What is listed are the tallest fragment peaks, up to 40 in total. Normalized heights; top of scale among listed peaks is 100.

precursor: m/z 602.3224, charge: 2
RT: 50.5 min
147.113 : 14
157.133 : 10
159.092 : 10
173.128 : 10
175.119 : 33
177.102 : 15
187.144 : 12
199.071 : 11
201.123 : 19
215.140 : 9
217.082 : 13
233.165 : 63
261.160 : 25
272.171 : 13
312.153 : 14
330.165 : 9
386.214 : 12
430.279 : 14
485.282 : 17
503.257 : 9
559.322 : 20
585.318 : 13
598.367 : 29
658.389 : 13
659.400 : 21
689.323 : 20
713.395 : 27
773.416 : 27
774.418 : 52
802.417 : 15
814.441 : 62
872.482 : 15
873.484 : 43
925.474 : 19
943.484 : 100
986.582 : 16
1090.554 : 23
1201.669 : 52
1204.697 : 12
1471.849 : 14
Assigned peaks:
175.12 → y1
199.07 → int. TD-H2O
217.08 → int. TD
233.17 → a2
261.16 → b2
272.17 → y2
312.15 → int. TDL-H2O
330.17 → int. TDL
386.21 → y3
485.28 → y4
598.37 → y5
713.40 → y6
814.44 → y7
925.47 → y8-H2O
943.48 → y8
1090.55 → y9
Proposed peptide: LFETDLVNPR
Confidence in the match: 0.99
Calculated mass: 1202.6295 Da
Intensity explained: 51%
Cleavages seen: 9 of 9
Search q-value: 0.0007
From protein: Nidogen-1 (NID1, P14543)
Protein positions: 1058-1067
Observed mass: 1202.630 Da
Residues whose order the peaks leave open: none

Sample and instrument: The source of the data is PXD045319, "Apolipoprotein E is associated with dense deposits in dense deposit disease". The sample analysed here came from Homo sapiens. Experimental condition: material: laser-microdissected glomeruli (FFPE kidney biopsy); clinical group: dense deposit disease. Digestion was done with trypsin.